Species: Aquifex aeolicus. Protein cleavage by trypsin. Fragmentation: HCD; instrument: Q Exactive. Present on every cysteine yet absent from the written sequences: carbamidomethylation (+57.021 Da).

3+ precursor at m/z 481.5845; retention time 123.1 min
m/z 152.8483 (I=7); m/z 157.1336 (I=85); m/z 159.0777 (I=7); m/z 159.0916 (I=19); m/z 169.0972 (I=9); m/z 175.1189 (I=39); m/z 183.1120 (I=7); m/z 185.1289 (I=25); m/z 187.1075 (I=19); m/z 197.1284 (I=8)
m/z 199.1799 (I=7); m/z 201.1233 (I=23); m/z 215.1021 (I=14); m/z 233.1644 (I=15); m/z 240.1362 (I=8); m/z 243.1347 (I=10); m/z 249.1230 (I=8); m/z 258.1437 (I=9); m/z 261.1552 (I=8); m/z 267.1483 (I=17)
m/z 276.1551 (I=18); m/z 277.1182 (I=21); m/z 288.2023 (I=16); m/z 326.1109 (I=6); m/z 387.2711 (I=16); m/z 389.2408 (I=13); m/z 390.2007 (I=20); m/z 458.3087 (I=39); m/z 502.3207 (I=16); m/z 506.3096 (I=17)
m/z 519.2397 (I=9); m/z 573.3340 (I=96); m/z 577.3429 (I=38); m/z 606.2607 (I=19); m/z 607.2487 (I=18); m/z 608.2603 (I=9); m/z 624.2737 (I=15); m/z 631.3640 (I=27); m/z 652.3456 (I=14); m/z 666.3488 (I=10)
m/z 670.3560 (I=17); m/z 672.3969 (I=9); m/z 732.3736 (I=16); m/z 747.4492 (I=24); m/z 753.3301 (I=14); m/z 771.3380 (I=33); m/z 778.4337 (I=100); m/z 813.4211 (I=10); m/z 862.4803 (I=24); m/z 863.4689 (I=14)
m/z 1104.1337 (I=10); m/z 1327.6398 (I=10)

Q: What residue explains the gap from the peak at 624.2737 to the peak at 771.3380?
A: Observed difference: 147.0643. Matching residue: phenylalanine (F). Residue mass: 147.0684.

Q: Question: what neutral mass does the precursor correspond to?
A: Neutral mass = 3 × (m/z − 1.00728) = 1441.732 Da.

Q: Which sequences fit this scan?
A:
#1 QHGVSDFVDAVLR (high)

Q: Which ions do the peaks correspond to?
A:
175.1189: y1
288.2023: y2
387.2711: y3
458.3087: y4
573.3340: y5
672.3969: y6
624.2737: b6
771.3380: b7
606.2607: b6-H2O
607.2487: b6-NH3
753.3301: b7-H2O
Probably co-isolated: ALFELLEK, 2+, precursor 481.78. Ions: b2 185.1289, y2 276.1551, y3 389.2408, y4 502.3207, y5 631.3640, y6 778.4337